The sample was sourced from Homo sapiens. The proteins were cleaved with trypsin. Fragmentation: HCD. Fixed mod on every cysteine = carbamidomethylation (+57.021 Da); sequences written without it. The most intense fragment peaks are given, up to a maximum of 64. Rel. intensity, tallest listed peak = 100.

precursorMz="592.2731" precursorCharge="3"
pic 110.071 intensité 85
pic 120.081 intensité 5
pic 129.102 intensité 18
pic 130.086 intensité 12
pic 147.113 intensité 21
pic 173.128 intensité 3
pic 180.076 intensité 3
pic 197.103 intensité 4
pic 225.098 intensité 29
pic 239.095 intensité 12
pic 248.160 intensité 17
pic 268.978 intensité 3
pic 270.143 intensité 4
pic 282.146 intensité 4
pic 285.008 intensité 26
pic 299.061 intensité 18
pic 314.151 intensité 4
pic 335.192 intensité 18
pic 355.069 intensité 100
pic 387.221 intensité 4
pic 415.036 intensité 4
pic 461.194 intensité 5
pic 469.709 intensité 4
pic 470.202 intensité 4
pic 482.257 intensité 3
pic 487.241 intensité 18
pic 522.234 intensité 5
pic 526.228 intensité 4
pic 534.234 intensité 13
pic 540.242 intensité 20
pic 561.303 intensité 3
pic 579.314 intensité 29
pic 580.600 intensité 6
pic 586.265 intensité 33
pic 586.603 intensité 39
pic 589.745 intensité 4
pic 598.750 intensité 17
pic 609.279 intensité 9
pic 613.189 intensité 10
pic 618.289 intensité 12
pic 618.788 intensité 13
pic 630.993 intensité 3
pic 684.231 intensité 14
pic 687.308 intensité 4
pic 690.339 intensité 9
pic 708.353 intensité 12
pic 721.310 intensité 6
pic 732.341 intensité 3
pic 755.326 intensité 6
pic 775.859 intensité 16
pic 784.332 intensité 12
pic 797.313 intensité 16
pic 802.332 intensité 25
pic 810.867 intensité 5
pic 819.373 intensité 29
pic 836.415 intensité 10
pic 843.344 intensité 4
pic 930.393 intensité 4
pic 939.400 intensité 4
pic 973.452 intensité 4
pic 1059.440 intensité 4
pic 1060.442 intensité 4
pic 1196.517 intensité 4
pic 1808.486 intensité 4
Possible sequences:
1. HSSLDFDHQEPFSTK (confident)
Mods: none; Elemental formula: C78H111N21O27; Monoisotopic mass: 1773.7958 Da; Precursor mass error: +0.9 ppm
Ions assigned: 147.113 -> y1+; 248.160 -> y2+; 335.192 -> y3+; 482.257 -> y4+; 579.314 -> y5+; 708.353 -> y6+; 836.415 -> y7+; 487.241 -> y8++; 618.289 -> y10++; 732.341 -> y12++; 775.859 -> y13++; 819.373 -> y14++; 225.098 -> b2+; 540.242 -> b5+; 687.308 -> b6+; 802.332 -> b7+; 939.400 -> b8+; 470.202 -> b8++; 534.234 -> b9++; 598.750 -> b10++; 129.102 -> y1-H2O+; 130.086 -> y1-NH3+; 561.303 -> y5-H2O+; 690.339 -> y6-H2O+; 609.279 -> y10-H2O++; 810.867 -> y14-NH3++; 522.234 -> b5-H2O+; 784.332 -> b7-H2O+; 461.194 -> b8-H2O++; 589.745 -> b10-H2O++; 755.326 -> b13-H2O++; 197.103 -> a2+; 586.265 -> precursor-H2O+++; 586.603 -> precursor-NH3+++; 110.071 -> imm H; 120.081 -> imm F; 618.788 -> y10++ 13C